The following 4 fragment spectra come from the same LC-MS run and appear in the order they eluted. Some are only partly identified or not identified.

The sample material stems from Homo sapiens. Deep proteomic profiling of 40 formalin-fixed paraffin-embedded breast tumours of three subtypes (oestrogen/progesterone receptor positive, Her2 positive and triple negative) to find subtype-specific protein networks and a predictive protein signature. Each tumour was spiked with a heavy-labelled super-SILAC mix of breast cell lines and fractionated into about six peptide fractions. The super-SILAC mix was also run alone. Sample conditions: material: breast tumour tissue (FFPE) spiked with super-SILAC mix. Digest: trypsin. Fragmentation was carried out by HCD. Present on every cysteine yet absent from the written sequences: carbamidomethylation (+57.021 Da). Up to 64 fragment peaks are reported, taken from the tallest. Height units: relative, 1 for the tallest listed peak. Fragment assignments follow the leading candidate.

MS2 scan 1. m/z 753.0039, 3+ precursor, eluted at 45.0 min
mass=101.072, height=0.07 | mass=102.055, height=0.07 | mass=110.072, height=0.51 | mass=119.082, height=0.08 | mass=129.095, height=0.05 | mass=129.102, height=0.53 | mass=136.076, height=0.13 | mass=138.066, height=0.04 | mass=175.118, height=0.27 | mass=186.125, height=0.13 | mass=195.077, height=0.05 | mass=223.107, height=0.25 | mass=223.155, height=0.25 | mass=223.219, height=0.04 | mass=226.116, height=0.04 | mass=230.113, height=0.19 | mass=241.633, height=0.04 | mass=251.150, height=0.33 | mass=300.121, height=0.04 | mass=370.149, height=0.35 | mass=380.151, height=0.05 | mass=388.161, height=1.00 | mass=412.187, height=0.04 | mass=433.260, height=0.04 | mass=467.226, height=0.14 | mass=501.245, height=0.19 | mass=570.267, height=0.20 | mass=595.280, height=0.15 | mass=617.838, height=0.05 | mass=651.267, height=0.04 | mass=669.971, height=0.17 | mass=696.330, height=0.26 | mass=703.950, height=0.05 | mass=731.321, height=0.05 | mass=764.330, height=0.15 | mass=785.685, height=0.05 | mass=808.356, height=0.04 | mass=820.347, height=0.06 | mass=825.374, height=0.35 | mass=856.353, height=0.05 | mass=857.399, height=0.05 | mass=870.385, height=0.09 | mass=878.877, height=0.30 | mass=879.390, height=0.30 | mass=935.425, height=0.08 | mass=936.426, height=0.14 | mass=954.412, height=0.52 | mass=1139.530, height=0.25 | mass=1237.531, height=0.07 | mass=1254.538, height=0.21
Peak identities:
ion	m/z
y1	175.118
y3	467.226
y4	595.280
y5	696.330
y6	825.374
y7	954.412
y9	1139.530
y9(2+)	570.267
y13(2+)	764.330
y15(2+)	878.877
y16(2+)	935.425
b3	388.161
b4	501.245
y10-NH3	1237.531
b3-H2O	370.149
a2	223.107
internal GK	186.125
internal HI-CO	223.155
internal TQ	230.113
internal HI	251.150
Imm-Q	101.072
Imm-E	102.055
Imm-H	110.072
Imm-Y	136.076
Leading candidate: SYHITQSGEN(+0.98)GKEETQYER
Match confidence: high
Elemental formula: C94H141N27O38 | Matched intensity: 72%

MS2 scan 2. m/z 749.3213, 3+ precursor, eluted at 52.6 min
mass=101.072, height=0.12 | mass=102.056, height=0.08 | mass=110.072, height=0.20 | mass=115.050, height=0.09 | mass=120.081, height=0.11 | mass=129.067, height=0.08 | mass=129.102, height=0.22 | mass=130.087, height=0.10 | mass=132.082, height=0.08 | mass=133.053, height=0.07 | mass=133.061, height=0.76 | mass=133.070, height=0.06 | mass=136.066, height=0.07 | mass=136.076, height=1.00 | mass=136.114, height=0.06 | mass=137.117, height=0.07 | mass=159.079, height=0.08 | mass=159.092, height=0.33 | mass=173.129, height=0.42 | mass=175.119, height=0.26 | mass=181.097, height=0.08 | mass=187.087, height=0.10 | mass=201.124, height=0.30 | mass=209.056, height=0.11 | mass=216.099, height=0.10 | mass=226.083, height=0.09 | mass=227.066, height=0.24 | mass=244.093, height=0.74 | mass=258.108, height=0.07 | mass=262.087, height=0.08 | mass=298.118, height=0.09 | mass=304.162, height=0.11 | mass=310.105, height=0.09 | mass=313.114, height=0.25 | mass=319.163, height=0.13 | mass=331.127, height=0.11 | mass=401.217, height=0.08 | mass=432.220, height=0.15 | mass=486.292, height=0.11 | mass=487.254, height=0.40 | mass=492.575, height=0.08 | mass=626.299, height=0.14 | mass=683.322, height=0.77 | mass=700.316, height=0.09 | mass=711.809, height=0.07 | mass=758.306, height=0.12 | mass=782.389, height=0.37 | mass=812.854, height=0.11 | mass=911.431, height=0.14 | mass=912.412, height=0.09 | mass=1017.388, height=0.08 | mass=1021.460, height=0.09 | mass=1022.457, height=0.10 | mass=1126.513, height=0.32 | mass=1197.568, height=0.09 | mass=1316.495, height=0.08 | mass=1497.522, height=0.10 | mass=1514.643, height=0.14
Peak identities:
ion	m/z
y1	175.119
y2	304.162
y3	432.220
y5	626.299
y6	683.322
y7	782.389
y8	911.431
y10	1126.513
y11	1197.568
y13(2+)	700.316
y14	1514.643
b2	244.093
b3	331.127
y9-NH3	1022.457
y15-H2O(2+)	812.854
b2-H2O	226.083
b2-NH3	227.066
b3-H2O	313.114
a2	216.099
internal GG	115.050
internal QE	258.108
Imm-Q	101.072
Imm-E	102.056
Imm-H	110.072
Imm-W	159.092
Leading candidate: DQSSWQN(+0.98)SDASQEVGGHQER
Match confidence: fairly high
Other candidates: DQSSWQNSDASQEVGGHQER with an M+1 precursor, very low; DQSSWQ(+0.98)NSDASQEVGGHQER, very low
Elemental formula: C89H132N30O39 | Matched intensity: 49%

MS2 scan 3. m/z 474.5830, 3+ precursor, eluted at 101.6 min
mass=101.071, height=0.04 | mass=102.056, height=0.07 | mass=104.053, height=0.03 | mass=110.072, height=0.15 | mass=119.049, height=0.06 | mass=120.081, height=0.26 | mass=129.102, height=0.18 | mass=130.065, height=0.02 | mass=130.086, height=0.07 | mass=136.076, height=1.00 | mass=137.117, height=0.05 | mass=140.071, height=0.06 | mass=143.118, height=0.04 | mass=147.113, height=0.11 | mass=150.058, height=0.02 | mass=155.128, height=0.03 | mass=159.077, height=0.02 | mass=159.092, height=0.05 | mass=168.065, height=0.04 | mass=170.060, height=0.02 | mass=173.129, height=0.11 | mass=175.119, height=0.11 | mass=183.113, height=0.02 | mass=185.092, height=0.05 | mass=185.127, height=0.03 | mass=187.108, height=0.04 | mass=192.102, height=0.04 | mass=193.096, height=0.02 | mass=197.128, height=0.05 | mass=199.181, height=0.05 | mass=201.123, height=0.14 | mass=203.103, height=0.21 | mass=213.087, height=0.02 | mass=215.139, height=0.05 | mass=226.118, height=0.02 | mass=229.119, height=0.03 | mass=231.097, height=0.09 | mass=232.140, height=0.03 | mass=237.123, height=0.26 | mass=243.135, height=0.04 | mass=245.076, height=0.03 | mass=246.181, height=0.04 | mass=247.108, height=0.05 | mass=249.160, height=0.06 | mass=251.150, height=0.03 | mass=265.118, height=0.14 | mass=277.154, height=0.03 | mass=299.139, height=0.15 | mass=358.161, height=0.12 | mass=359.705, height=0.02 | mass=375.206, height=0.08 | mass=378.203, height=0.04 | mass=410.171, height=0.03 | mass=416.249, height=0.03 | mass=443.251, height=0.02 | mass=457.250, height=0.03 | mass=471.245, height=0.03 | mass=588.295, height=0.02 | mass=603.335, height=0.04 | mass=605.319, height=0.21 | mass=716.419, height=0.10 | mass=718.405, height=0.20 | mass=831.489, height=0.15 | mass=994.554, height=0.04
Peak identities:
ion	m/z
y1	175.119
y2	232.140
y5	605.319
y6	718.405
y6(2+)	359.705
y7	831.489
y7(2+)	416.249
y8	994.554
y4-NH3	457.250
y5-NH3	588.295
b3-H2O	410.171
a2	299.139
internal TYL	378.203
Imm-M	104.053
Imm-Y	136.076
Leading candidate: YYTYLIMNKGR
Match confidence: fairly high
Other candidates: YTYYLIMNKGR, very low
Two adjacent residues could be the other way round.
Elemental formula: C66H100N16O17S | Matched intensity: 39%

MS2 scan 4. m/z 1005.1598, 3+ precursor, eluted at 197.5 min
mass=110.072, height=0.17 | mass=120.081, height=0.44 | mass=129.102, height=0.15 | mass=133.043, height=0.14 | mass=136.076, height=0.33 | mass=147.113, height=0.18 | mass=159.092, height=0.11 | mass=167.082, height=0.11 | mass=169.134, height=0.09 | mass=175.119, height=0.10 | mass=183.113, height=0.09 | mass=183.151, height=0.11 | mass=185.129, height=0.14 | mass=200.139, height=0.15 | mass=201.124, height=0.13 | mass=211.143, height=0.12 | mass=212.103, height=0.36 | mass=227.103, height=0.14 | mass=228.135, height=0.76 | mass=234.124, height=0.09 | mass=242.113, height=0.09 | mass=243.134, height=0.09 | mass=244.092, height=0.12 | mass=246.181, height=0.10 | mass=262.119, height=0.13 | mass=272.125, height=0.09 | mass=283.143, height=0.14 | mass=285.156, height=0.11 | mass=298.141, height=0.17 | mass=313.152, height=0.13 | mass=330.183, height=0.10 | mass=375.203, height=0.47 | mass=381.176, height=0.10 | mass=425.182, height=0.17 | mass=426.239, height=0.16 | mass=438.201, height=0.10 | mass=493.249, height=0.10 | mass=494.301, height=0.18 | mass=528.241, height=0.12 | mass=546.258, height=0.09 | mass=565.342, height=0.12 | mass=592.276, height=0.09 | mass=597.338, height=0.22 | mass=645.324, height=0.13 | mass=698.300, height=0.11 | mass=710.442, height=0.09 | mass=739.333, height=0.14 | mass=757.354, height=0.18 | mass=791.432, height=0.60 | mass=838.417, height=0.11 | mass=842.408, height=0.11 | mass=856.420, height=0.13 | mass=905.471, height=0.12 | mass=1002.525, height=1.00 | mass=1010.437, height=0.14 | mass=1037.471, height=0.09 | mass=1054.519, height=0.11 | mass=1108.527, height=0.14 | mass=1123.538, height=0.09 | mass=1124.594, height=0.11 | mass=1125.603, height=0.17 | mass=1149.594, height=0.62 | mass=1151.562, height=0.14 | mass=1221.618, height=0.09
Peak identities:
ion	m/z
y1	147.113
y2	246.181
y4	494.301
y5	565.342
y7	791.432
y8	905.471
y9	1002.525
y10	1149.594
b2	228.135
b3	375.203
b5	698.300
b9	1010.437
b10	1123.538
y1-H2O	129.102
y9-NH3(2+)	493.249
a2	200.139
internal AL	185.129
internal PN	212.103
internal PE	227.103
internal NF-CO	234.124
internal PGS	242.113
internal NF	262.119
internal GNI	285.156
internal PEA	298.141
internal PGSA	313.152
internal NFY	425.182
internal PNPE	438.201
internal PEATF	546.258
internal PEATFV	645.324
Imm-F	120.081
Imm-C(cam)	133.043
Imm-Y	136.076
Leading candidate: INFYCPGSALGRN(+0.98)EGNIFPNPEATFVK
Match confidence: low
Other candidates: INFYCPGSALGRNEGN(+0.98)IFPNPEATFVK, very low; INFYCPGSALGRNEGNIFPNPEATFVK with an M+1 precursor, very low